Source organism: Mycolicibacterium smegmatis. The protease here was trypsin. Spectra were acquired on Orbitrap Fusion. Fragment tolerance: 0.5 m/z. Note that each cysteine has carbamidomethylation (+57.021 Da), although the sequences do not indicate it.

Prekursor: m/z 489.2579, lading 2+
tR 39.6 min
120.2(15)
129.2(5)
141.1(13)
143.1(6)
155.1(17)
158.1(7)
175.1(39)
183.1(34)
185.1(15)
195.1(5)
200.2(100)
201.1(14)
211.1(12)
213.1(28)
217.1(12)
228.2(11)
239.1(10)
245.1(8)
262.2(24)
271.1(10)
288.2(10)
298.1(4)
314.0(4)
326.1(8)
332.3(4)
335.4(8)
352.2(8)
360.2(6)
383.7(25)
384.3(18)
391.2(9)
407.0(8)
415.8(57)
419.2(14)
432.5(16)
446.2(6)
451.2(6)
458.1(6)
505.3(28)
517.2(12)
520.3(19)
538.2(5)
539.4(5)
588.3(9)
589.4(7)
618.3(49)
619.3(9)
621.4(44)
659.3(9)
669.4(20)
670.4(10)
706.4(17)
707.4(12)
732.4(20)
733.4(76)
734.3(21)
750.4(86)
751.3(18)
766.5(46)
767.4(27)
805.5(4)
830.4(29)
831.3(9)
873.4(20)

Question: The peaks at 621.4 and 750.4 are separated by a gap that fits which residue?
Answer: The match is glutamate (E): gap 129.0, residue mass 129.0.

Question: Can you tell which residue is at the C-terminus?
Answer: R, that is, arginine.

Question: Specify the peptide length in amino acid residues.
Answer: Residue count: 8.

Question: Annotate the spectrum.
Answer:
  158.1 y1-NH3
  175.1 y1
  200.2 a2
  211.1 b2-NH3
  228.2 b2
  271.1 y2-NH3
  288.2 y2
  419.2 y3
  432.5 y7^2
  458.1 b4
  520.3 y4
  621.4 y5
  732.4 y6-H2O
  750.4 y6
  751.3 y6 M+1

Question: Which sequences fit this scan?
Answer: NIETTMLR (0.99)

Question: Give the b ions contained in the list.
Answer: b2 and b4.

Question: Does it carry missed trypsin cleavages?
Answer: No, none.